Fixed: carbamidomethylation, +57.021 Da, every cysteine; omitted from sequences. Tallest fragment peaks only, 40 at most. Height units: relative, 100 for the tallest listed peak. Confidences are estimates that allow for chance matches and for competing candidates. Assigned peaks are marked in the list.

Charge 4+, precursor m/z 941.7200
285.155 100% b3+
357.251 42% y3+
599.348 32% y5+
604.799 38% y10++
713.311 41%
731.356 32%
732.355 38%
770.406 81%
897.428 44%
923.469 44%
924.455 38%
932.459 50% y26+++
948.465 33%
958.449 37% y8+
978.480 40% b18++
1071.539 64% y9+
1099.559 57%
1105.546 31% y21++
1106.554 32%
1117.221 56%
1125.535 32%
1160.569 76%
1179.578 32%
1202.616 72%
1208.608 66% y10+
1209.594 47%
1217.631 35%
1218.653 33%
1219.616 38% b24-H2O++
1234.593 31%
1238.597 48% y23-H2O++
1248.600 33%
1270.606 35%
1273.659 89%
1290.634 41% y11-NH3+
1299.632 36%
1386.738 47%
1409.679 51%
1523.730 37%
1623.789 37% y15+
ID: ANVMSSQLHSLTHFSDISALTGGTVHLDEDQNPIK via the M+1 peak
How sure: 0.85
Also possible: none of these 0.15
Chemical formula: C161H256N46O56S
Theoretical neutral mass: 3761.8319 Da
Bond coverage: 10 of 34
Protein: Neuroguidin (NGDN, Q8NEJ9)
Residues: 262-296
Stretches of unproven order: A1-V3, M4-H9, S10-F14, S15-S18, A19-L20, T21-V25, D28-D30, Q31-N32, P33-K35

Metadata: Taxonomy: Homo sapiens. Sample conditions: strain: OVISE; material: cultured cells; genotype: ARID1A mutant with tet-inducible wild-type ARID1A; treatment: vehicle (DMSO); time: 96 h; medium: RPMI 1640 with 10% fetal calf serum. Enzyme: trypsin. Fragmentation type: HCD.